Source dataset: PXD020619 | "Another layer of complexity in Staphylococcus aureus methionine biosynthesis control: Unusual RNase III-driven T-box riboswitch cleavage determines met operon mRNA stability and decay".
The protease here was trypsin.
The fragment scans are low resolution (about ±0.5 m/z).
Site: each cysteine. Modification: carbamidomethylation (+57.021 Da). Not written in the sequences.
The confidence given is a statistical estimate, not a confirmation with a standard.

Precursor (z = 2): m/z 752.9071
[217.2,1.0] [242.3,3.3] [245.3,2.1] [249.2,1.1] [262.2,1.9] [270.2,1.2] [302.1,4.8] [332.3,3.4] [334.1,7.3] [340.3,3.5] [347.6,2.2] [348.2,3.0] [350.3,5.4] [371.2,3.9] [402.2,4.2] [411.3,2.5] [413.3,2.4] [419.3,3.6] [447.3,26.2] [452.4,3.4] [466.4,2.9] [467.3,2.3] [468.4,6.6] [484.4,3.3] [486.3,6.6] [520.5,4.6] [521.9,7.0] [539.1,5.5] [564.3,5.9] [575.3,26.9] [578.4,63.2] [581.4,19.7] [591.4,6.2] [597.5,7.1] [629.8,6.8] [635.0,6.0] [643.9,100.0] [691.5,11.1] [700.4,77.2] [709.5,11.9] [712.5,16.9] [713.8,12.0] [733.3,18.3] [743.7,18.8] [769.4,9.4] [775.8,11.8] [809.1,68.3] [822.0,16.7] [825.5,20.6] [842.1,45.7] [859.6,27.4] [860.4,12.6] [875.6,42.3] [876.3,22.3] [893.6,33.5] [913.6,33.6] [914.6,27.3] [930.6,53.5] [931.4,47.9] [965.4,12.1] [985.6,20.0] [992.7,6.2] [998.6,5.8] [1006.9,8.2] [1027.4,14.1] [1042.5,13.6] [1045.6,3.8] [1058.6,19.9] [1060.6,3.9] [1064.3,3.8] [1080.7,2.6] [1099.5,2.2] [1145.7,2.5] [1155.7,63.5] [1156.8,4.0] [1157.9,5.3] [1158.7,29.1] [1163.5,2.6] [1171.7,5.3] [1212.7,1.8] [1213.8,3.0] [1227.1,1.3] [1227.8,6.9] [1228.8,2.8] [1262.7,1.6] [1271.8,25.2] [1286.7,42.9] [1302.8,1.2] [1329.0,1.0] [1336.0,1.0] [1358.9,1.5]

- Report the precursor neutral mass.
  (m/z − 1.00728) × 2 = 1503.800 Da.

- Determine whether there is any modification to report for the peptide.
  No, there is none to report.

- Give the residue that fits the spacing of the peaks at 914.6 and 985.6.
  For a gap of 71.0, the match is alanine (A), with residue mass 71.0.

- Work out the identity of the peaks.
  643.9 b12++, 700.4 b13++, 1155.7 b11, 578.4 b11++, 930.6 y9, 1286.7 b12, 914.6 b8, 575.3 b5, 447.3 b4, 985.6 b9, 1058.6 y10, 743.7 prec-H2O++, 1042.5 b10, 334.1 b3, 591.4 y6, 350.3 y3, 1171.7 y11, 1156.8 b11 isotope, 419.3 a4, 332.3 y3-H2O

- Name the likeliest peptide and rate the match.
  #1 GFEIKPEIAGLMLS: 99%

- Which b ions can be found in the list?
  b3, b4, b5, b8, b9, b10, b11, b12 and b13.